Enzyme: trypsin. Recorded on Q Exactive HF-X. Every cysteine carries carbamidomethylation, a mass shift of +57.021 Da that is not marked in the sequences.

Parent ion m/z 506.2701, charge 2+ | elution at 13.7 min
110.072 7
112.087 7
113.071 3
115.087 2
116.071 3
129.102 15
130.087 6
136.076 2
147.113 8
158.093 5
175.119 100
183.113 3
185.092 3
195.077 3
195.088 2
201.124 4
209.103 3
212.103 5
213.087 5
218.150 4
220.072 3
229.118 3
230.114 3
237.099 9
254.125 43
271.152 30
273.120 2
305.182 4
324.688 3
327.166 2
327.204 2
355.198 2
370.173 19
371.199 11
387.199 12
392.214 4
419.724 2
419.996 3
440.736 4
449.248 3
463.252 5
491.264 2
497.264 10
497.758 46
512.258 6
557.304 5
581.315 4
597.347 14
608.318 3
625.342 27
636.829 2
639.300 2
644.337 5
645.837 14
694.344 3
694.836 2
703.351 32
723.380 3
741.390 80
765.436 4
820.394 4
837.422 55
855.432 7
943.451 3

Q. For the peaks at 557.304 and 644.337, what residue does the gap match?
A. Difference 87.033, in line with serine (S) (residue mass 87.032).

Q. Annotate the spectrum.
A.
175.119 y1
387.199 y3
557.304 y5
644.337 y6
741.390 y7
371.199 y7^2
449.248 y8^2
271.152 b2
512.258 b5
625.342 b6
837.422 b8
158.093 y1-17
273.120 y2-17
370.173 y3-17
723.380 y7-18
440.736 y8-17^2
254.125 b2-17
608.318 b6-17
820.394 b8-17
597.347 a6
497.264 precursor-18^2
497.758 precursor-17^2
185.092 int. PS
213.087 int. PD
355.198 int. PSGI
112.087 imm R-17

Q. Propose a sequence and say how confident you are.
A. NRPSGIPDR
Chance of being right: 99%

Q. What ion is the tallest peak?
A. The ion y1 gives the peak at m/z 175.119; it corresponds to the last residue (R), charge 1+.

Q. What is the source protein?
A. Immunoglobulin lambda variable 3-19 (IGLV3-19, P01714, Homo sapiens), residues 71 to 79.

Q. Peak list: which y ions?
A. y1, y3, y5, y6, y7 and y8.